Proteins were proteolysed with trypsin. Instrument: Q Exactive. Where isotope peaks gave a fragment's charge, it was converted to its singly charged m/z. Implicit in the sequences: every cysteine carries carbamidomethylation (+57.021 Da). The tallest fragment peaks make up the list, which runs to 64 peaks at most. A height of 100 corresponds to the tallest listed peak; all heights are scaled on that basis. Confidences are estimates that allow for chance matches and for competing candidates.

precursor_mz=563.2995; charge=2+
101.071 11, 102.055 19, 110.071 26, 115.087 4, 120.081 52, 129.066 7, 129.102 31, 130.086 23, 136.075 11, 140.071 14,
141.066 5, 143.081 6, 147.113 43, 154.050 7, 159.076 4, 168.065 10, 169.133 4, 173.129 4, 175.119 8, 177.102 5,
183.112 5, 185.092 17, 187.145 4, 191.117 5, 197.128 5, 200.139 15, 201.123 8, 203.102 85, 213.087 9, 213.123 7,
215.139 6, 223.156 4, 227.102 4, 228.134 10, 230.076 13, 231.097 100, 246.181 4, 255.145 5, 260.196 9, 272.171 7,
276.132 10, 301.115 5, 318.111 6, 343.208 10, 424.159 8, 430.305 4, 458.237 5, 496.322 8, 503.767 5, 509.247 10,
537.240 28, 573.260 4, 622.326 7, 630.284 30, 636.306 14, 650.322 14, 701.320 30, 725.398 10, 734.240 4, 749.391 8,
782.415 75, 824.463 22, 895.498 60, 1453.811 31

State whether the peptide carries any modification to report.
Nope.

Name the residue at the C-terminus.
Lysine (K)

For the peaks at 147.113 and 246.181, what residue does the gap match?
The residue mass of valine (V) is 99.068, which matches the gap of 99.068.

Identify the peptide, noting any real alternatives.
TEIGGGDHIVK
Assignment confidence: almost certain

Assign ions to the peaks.
102.055 immonium E, 110.071 immonium H, 129.102 y1-18, 130.086 y1-17, 147.113 y1, 203.102 a2, 213.087 b2-18, 228.134 internal IGG, 230.076 internal GGD, 231.097 b2, 246.181 y2, 496.322 y4, 503.767 y10-18(2+), 725.398 y7, 782.415 y8, 895.498 y9

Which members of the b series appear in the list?
b2.